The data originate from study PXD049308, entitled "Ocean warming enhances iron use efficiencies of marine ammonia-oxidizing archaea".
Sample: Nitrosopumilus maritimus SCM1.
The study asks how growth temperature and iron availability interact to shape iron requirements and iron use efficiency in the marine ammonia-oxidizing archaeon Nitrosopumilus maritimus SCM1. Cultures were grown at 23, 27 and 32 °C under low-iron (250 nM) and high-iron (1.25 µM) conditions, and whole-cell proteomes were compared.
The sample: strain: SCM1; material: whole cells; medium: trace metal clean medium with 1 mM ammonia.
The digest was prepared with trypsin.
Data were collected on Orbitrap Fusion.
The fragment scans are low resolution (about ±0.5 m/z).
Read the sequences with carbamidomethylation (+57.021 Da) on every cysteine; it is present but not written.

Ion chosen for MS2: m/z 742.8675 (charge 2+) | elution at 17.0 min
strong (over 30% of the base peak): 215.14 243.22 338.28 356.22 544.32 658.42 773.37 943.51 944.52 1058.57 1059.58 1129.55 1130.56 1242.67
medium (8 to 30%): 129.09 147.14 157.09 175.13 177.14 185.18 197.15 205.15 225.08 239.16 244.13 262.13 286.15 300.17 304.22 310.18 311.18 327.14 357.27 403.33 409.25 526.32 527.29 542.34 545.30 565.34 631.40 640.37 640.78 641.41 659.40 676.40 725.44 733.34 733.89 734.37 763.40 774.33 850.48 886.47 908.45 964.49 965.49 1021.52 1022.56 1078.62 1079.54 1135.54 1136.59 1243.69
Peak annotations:
* 147.14 = y1
* 544.32 = y5
* 658.42 = y6
* 773.37 = y7
* 886.47 = y8
* 943.51 = y9
* 1058.57 = y10
* 1129.55 = y11
* 565.34 = y11^2
* 1242.67 = y12
* 243.22 = b2
* 356.22 = b3
* 542.34 = b5
* 129.09 = y1-18
* 526.32 = y5-18
* 640.37 = y6-18
* 225.08 = b2-18
* 338.28 = b3-18
* 409.25 = b4-18
* 1021.52 = b10-17
* 1135.54 = b11-17
* 215.14 = a2
* 733.89 = parent-18^2
* 545.30 = y5 13C
* 659.40 = y6 13C
* 774.33 = y7 13C
* 944.52 = y9 13C
* 1059.58 = y10 13C
* 1130.56 = y11 13C
* 1136.59 = b11-17 13C
* 1243.69 = y12 13C
Matches:
  EIIADGIDNPNDAK - 95%
Chemical formula: C62H101N17O25
Precursor mass error: +3.4 ppm
Share of listed intensity explained: 69%
Bond coverage: 9 of 13
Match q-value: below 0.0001
Stretches of unproven order: E1-I2, P10-A13